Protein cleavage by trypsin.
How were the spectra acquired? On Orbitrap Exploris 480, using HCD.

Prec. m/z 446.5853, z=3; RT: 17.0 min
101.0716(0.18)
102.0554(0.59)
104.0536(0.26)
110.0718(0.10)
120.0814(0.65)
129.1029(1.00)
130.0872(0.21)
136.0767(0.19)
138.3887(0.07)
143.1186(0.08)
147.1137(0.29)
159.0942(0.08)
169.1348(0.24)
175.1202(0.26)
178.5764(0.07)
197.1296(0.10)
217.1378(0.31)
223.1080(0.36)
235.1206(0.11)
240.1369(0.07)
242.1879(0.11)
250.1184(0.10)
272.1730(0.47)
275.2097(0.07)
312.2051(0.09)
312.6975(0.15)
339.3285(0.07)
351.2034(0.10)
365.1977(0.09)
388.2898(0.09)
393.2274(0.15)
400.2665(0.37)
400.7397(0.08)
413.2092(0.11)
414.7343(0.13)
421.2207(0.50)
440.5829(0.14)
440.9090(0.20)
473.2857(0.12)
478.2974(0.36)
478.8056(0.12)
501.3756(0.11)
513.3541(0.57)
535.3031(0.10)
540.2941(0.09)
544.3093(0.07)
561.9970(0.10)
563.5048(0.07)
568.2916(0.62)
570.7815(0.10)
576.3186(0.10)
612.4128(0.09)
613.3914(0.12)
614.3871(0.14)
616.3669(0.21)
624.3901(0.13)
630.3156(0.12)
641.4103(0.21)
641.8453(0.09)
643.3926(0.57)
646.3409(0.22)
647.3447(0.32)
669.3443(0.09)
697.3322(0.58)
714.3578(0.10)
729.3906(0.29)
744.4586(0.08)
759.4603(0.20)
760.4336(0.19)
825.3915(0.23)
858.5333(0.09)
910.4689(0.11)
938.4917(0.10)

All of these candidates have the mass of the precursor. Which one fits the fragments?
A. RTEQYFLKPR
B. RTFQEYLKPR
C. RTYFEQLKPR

Answer: C (RTYFEQLKPR). Counting the matched b and y ions gives 6 for A, 6 for B and 10 for C.

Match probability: 99%
Annotated peaks:
* 101.0716 = Imm-Q
* 102.0554 = Imm-E
* 120.0814 = Imm-F
* 136.0767 = Imm-Y
* 175.1202 = y1
* 272.1730 = y2
* 312.6975 = y5-NH3²⁺
* 393.2274 = a3
* 400.2665 = y3
* 421.2207 = b3
* 440.5829 = precursor-H2O³⁺
* 440.9090 = precursor-NH3³⁺
* 513.3541 = y4
* 540.2941 = a4
* 568.2916 = b4
* 624.3901 = y5-NH3
* 641.4103 = y5
* 697.3322 = b5
* 825.3915 = b6
* 938.4917 = b7